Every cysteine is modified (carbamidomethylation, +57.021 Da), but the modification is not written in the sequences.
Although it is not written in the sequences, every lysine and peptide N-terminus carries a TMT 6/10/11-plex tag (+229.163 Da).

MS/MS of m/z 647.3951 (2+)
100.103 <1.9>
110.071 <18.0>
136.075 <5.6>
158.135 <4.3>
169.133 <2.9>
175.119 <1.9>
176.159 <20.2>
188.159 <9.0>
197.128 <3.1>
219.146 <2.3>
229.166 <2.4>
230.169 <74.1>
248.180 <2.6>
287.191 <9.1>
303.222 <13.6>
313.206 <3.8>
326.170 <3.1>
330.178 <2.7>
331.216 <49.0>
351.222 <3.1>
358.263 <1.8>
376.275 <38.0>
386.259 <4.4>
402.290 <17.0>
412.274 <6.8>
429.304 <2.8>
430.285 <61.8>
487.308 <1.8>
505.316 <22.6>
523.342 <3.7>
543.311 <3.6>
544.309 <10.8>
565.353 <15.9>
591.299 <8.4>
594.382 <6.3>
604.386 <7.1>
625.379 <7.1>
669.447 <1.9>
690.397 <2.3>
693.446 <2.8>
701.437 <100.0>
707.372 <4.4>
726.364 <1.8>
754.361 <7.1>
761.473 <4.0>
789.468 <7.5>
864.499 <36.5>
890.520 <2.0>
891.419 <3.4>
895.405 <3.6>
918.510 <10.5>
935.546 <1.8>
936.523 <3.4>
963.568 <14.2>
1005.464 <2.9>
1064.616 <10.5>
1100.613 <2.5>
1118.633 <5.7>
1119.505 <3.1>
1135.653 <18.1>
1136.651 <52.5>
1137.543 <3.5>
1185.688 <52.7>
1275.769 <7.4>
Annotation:
- 136.075: immonium Y
- 169.133: int PV-28
- 197.128: int PV
- 230.169: whole tag
- 303.222: a1
- 326.170: int PVE
- 331.216: b1
- 351.222: y4^2
- 358.263: y1-18
- 376.275: y1
- 402.290: a2
- 412.274: b2-18
- 430.285: b2
- 487.308: y2-18
- 505.316: y2
- 565.353: a3
- 604.386: y3
- 690.397: b4
- 701.437: y4
- 761.473: a5
- 789.468: b5
- 864.499: y5
- 890.520: a6
- 918.510: b6
- 963.568: y6
Best match: TVYPVEK
Chance of being right: 99%
Modified residues: only the fixed ones
Formula: C55[13C]8H102N10[15N]2O16
Precursor mass error: +0.8 ppm
Share of listed intensity explained: 62%
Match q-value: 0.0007
Observed mass: 1292.776 Da
Order taken from the database: none

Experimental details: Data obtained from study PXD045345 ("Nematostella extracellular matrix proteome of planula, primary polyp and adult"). The sample was sourced from Nematostella vectensis. Recorded for this sample: material: decellularized mesoglea (extracellular matrix). Proteolysis: trypsin. Instrument used: Q Exactive.